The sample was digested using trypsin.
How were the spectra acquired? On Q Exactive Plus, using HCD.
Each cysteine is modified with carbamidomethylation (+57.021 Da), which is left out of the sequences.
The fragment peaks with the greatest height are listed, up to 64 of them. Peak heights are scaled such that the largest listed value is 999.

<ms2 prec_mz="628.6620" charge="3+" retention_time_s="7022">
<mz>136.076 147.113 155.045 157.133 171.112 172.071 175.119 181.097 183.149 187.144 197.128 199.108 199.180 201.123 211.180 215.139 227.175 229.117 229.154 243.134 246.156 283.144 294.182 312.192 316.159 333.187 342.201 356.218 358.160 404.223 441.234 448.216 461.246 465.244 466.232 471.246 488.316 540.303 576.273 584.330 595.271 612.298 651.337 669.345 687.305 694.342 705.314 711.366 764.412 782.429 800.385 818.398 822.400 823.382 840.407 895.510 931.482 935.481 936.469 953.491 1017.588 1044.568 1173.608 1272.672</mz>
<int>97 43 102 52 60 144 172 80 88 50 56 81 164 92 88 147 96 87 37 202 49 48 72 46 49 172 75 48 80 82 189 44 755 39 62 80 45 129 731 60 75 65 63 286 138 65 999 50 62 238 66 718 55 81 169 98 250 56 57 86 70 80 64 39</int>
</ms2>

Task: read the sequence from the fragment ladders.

The precursor at m/z 628.6620 with charge 3+ has a neutral mass of 1882.964 Da.

The y ladder begins at 19.018 (water plus a proton) and is read from the C-terminus:
y1 175.119: +156.101 = R
y2 246.156: +71.037 = A
y3 333.187: +87.031 = S
y4 404.223: +71.036 = A
y5 461.246: +57.023 = G
y6 576.273: +115.027 = D
y7 705.314: +129.041 = E
y8 818.398: +113.084 = L/I
y9 931.482: +113.084 = L/I
y10 1044.568: +113.086 = L/I
y11 1173.608: +129.040 = E
y12 1272.672: +99.064 = V
Delta mass, final y ion to intact peptide (MH+): 611.30 = a gap that this step does not resolve

Take a proton (1.007) as the start and read the b series from the N-terminus:
b2 172.071: +171.064 = maybe G + N; order not shown
b(n) 612.298: +440.227 = a gap that this step does not resolve
b(n) 711.366: +99.068 = V
b(n) 840.407: +129.041 = E
b(n) 953.491: +113.084 = L/I

Partial sequence: (171.064 Da)(440.227 Da)VELLLEDGASAR. Mass does not tell L from I, so L stands for either.

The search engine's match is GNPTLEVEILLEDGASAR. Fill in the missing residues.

GN weighs 171.064, for the gap of 171.064.
PTLE weighs 440.227, for the gap of 440.227.
The peptide's calculated mass is 1882.964 Da.

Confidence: 99%
Annotation:
mz,ion
155.045,b2-NH3
171.112,internal PT-CO
172.071,b2
175.119,y1
181.097,internal PT-H2O
187.144,internal TL-CO
197.128,internal TL-H2O
199.108,internal PT
199.180,internal IL-CO
201.123,internal EV-CO
215.139,internal TL
227.175,internal IL
229.117,internal EV
243.134,internal LE
246.156,y2
294.182,internal PTL-H2O
312.192,internal PTL
316.159,y3-NH3
333.187,y3
342.201,internal LEV
356.218,internal EIL
358.160,internal EVE
404.223,y4
441.234,internal PTLE
461.246,y5
465.244,b5-H2O
466.232,b5-NH3
471.246,internal LEVE
540.303,internal PTLEV
576.273,y6
595.271,b6-NH3
612.298,b6
669.345,internal PTLEVE
687.305,y7-H2O
694.342,b7-NH3
705.314,y7
711.366,b7
800.385,y8-H2O
818.398,y8
822.400,b8-H2O
823.382,b8-NH3
840.407,b8
931.482,y9
935.481,b9-H2O
936.469,b9-NH3
953.491,b9
1044.568,y10
1173.608,y11
1272.672,y12